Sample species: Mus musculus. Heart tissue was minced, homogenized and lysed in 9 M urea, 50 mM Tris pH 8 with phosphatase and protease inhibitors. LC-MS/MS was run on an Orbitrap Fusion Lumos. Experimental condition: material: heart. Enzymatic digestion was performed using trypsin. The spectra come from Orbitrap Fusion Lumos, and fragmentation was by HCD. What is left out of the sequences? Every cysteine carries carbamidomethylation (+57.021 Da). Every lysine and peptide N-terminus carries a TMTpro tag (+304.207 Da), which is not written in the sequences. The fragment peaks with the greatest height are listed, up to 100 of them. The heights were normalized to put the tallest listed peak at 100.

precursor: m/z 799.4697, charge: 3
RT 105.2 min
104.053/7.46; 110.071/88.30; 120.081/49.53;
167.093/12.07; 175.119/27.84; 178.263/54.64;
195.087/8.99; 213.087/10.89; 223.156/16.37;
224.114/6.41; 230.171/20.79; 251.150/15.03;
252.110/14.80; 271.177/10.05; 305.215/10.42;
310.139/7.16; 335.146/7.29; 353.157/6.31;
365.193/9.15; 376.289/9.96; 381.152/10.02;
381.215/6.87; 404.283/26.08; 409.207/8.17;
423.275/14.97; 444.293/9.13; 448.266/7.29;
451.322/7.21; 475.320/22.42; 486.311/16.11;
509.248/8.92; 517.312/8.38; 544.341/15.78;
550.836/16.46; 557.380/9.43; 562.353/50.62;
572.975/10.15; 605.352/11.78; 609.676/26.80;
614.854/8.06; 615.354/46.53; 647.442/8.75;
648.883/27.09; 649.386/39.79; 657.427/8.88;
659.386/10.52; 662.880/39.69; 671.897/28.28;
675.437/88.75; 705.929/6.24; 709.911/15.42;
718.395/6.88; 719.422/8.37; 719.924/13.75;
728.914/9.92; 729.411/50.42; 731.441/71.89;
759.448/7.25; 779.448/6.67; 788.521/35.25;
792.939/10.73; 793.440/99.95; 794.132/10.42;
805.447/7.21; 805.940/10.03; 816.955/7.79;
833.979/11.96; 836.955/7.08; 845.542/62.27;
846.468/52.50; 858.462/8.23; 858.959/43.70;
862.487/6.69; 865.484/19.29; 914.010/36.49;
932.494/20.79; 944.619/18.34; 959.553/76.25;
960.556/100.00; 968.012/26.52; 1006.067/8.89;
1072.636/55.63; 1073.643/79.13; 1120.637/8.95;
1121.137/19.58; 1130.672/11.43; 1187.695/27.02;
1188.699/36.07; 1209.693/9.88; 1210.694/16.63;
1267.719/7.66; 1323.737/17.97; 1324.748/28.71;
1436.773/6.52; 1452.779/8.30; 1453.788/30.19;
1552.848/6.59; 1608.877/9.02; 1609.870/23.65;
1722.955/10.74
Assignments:
175.119 y1
444.293 y4
557.380 y5
731.441 y7
846.468 y8
959.553 y9
1072.636 y10
1209.693 y11
605.352 y11 2+
1323.737 y13
1452.779 y14
1608.877 y16
404.283 b1
475.320 b2
562.353 b3
675.437 b4
788.521 b5
845.542 b6
944.619 b7
1130.672 b9
1187.695 b10
1324.748 b11
662.880 b11 2+
719.422 b12 2+
271.177 y2-NH3
544.341 b3-H2O
657.427 b4-H2O
376.289 a1
647.442 a4
167.093 internal GH-CO
195.087 internal GH
223.156 internal HL-CO
251.150 internal HL
252.110 internal GGH
365.193 internal GGHL
381.152 internal EGGH
110.071 imm(H)
305.215 tag ion
719.924 b12 2+ 13C
1188.699 b10 13C
Interpretation: VASLIGVEGGHLIDSSLGVLR (high, 99%)
PTMs: only the fixed ones; Chemical formula: C100[13C]7H183N27[15N]2O32; Theoretical neutral mass: 2395.3759 Da; Precursor mass error: +4.7 ppm; Explained intensity: 47%; From protein: Dipeptidase 1 (Dpep1, P31428); Position in protein: 134-154